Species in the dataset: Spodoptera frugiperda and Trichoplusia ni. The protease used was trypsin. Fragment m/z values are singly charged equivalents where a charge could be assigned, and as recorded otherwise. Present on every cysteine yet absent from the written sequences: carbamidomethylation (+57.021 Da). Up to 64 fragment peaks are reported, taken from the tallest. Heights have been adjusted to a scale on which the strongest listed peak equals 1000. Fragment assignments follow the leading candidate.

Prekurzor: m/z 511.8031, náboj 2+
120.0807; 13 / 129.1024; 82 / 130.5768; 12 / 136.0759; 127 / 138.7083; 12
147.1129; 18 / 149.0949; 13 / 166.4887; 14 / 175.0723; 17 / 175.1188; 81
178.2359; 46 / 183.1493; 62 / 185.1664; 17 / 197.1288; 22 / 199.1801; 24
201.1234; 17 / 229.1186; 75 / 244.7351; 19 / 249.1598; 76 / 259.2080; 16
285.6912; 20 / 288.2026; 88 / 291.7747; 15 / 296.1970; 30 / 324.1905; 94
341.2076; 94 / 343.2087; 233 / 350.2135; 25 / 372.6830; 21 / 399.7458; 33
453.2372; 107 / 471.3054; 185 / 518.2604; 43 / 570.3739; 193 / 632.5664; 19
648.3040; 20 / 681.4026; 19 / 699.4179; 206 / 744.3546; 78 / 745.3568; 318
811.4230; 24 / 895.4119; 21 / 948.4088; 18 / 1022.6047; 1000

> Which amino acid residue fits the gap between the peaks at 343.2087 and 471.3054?
The peaks are 128.0967 apart, matching lysine (K) with residue mass 128.0950.

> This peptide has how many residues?
9 amino acid residues.

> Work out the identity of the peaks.
175.12: y(1) +R
343.21: y(3) +PA
471.31: y(4) +K
570.37: y(5) +V
285.69: y(5)(2+)
699.42: y(6) +E
350.21: y(6)(2+)
399.75: y(7)(2+) +V
324.19: b(3) +[Gln->pyro-Glu]-QLV
453.24: b(4) +E
681.40: y(6)-H2O
341.21: y(6)-H2O(2+)
197.13: a(2)
296.20: a(3)
1022.60: parent

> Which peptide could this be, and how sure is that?
* [Gln->pyro-Glu]-QLVEVKPAR [confident, 99%]

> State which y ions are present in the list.
y1, y3, y4, y5, y6 and y7.

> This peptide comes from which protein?
TBC domain-containing protein kinase-like protein (LOC113507454, A0A7E5X112, Trichoplusia ni), residues 261 to 269; number of other genes with the same peptide: 1.

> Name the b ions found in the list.
b3 and b4.